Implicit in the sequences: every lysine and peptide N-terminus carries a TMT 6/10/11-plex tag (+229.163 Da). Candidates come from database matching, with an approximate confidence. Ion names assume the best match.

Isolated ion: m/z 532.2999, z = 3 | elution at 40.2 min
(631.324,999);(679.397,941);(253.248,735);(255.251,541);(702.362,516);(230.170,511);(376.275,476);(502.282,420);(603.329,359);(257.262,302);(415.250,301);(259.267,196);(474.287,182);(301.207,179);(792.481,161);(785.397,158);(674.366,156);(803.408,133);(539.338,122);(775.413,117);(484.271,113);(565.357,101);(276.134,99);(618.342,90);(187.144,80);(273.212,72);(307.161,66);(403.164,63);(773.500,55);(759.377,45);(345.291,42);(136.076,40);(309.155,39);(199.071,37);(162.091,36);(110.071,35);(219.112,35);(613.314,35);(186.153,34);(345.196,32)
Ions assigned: 136.076 immonium Y, 230.170 whole tag, 273.212 a1, 301.207 b1, 376.275 y1, 415.250 b2, 474.287 a3, 484.271 b3-H2O, 502.282 b3, 539.338 y2, 603.329 a4, 613.314 b4-H2O, 631.324 b4, 674.366 a5, 679.397 y4, 702.362 b5, 775.413 a6, 785.397 b6-H2O, 792.481 y5, 803.408 b6
Best hit: ANSEATLGT(-h2o)YK
Match confidence: fairly high
Not ruled out: none found
Precursor error: +0.7 ppm | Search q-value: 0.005 | Observed mass: 1593.878 Da

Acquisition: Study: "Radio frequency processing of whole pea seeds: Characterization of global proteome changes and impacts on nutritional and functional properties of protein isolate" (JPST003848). Organism of origin: Lathyrus oleraceus subsp. oleraceus. Sample conditions: material: seed protein isolate. Protein cleavage by trypsin. The mass spectrometer used for acquisition was Q Exactive.